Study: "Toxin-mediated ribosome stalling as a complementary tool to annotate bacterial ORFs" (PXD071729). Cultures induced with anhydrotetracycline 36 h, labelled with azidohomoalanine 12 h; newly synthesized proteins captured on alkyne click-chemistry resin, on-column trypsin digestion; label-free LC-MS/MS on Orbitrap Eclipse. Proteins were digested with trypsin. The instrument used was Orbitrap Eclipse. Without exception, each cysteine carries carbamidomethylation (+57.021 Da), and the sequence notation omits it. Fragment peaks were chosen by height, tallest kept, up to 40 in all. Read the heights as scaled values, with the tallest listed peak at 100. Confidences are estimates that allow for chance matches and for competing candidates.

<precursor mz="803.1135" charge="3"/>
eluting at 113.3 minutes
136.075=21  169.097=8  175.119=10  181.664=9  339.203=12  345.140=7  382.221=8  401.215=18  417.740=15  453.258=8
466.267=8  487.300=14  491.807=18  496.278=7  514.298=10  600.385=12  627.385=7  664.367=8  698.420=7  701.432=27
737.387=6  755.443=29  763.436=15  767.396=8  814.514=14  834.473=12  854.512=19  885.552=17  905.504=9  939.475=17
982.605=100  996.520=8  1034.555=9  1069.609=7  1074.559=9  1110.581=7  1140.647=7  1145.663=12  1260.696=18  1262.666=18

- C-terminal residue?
  It is arginine (R).

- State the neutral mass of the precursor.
  M = (m/z − 1.00728) × 3 = 2406.319 Da.

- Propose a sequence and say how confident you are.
  1. PTVPTPAVAAELDYPALTLAQLR, probability 99%

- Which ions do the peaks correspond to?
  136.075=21 [immonium Y]  169.097=8 [int(PA)]  175.119=10 [y1]  181.664=9 [?]  339.203=12 [int(PAVA)]  345.140=7 [?]  382.221=8 [?]  401.215=18 [?]  417.740=15 [?]  453.258=8 [?]
466.267=8 [int(PTPAV)]  487.300=14 [y4]  491.807=18 [y9++]  496.278=7 [b5]  514.298=10 [?]  600.385=12 [y5]  627.385=7 [?]  664.367=8 [b7]  698.420=7 [?]  701.432=27 [y6]
737.387=6 [?]  755.443=29 [?]  763.436=15 [b8]  767.396=8 [?]  814.514=14 [y7]  834.473=12 [b9]  854.512=19 [?]  885.552=17 [y8]  905.504=9 [b10]  939.475=17 [?]
982.605=100 [y9]  996.520=8 [?]  1034.555=9 [b11]  1069.609=7 [?]  1074.559=9 [?]  1110.581=7 [?]  1140.647=7 [?]  1145.663=12 [y10]  1260.696=18 [y11]  1262.666=18 [b13]

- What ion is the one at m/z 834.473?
  m/z 834.473 = b9; the first 9 residues (PTVPTPAVA), charge 1+.

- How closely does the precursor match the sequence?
  Error +1.2 ppm vs. calculated m/z 803.1126.

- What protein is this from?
  Uncharacterized protein Rv1109c (Rv1109c, P9WM59), residues 149 to 171.